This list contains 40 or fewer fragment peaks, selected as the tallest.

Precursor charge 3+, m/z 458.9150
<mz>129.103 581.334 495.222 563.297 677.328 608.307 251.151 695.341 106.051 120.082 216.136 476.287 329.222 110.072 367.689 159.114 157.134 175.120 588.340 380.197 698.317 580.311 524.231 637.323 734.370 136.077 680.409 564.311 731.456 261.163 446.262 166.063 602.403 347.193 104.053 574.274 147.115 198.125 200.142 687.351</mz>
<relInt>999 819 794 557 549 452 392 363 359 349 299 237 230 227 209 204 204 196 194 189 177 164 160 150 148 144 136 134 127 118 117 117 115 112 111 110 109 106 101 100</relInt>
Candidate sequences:
#1 IHEDLSVSKLFS, probability 99%
Formula: C62H99N15O20 | Precursor error: +3.0 ppm | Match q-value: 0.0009 | Observed mass: 1373.723 Da | Residues whose order the peaks leave open: I1-H2, S8-F11
Fragment annotation: 581.334 [y5], 495.222 [b4], 677.328 [b6-H2O], 608.307 [b5], 251.151 [b2], 695.341 [b6], 106.051 [y1], 120.082 [F immonium], 216.136 [internal SK], 476.287 [y4-H2O], 329.222 [internal SKL], 110.072 [H immonium], 380.197 [b3], 580.311 [a5], 680.409 [y6], 564.311 [y5-NH3], 261.163 [internal LF], 198.125 [internal SK-H2O]

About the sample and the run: Species sampled: Acididesulfobacillus acetoxydans. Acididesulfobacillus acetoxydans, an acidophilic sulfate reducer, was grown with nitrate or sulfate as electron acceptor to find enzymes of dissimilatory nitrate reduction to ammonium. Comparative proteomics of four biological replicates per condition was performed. Recorded for this sample: strain: DSM 29876; material: cells; medium: anoxic basal medium with glycerol and yeast extract; time: mid-exponential phase; treatment: nitrate as electron acceptor (20 mM nitrate). The digest was prepared with trypsin. These are HCD spectra acquired on Orbitrap Exploris 480.